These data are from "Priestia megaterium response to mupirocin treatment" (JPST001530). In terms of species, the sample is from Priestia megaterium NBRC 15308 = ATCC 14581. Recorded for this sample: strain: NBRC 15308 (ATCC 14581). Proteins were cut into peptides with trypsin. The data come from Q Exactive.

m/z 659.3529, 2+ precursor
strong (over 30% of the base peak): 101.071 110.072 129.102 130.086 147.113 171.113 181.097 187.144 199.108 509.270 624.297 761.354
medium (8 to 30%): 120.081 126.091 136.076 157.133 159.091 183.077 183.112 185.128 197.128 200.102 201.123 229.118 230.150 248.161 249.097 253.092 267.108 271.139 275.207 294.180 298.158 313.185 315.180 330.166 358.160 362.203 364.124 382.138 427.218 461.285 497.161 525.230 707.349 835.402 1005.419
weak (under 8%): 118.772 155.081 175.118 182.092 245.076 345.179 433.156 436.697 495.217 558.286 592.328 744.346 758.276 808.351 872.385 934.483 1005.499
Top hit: IAQAVQDMWKK
Match probability: 0.99
Mods: none
Chemical formula: C59H96N16O16S
Error: +0.1 ppm
Intensity explained: 29%
Backbone bonds with an ion: 9 of 10
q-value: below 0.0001
Taxon: Priestia megaterium
Neutral mass: 1316.691 Da
Stretches of unproven order: I1-A2
Assignments:
  147.113 y(1)
  275.207 y(2)
  461.285 y(3)
  592.328 y(4)
  707.349 y(5)
  835.402 y(6)
  934.483 y(7)
  1005.499 y(8)
  185.128 b(2)
  313.185 b(3)
  129.102 y(1)-H2O
  130.086 y(1)-NH3
  345.179 y(5)-H2O++
  558.286 y(9)-H2O++
  157.133 a(2)
  101.071 Imm-Q
  159.091 Imm-W